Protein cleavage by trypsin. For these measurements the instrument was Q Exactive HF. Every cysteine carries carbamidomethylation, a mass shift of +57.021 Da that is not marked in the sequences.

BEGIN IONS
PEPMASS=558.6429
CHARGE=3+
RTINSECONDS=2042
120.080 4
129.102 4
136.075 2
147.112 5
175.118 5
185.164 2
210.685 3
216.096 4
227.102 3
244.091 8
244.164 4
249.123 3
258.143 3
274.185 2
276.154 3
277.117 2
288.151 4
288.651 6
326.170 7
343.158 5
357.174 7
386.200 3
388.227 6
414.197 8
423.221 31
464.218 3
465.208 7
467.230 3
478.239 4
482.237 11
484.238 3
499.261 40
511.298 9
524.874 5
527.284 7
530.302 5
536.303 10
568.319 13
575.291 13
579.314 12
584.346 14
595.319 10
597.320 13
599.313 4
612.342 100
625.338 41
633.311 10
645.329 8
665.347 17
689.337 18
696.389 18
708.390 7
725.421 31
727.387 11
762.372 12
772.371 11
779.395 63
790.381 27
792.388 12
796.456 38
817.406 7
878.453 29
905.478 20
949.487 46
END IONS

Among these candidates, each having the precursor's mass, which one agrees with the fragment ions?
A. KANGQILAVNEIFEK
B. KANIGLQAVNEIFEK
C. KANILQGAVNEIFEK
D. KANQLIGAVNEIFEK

The answer is KANGQILAVNEIFEK, option A.

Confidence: confident
Annotation: [(612.342, "b6"), (779.395, "y6"), (949.487, "y8"), (499.261, "b5"), (796.456, "b8"), (725.421, "b7"), (423.221, "y3"), (878.453, "y7"), (665.347, "y5"), (584.346, "a6"), (762.372, "y6-NH3"), (482.237, "b5-NH3"), (595.319, "b6-NH3"), (536.303, "y4"), (244.091, "int(NE)"), (414.197, "int(AVNE)"), (357.174, "int(NEI)"), (708.390, "b7-NH3"), (147.112, "y1"), (343.158, "int(VNE)"), (216.096, "int(NE-CO)"), (129.102, "y1-H2O"), (120.080, "imm. F"), (258.143, "y2-H2O"), (276.154, "y2"), (249.123, "int(FE-CO)"), (277.117, "int(FE)")]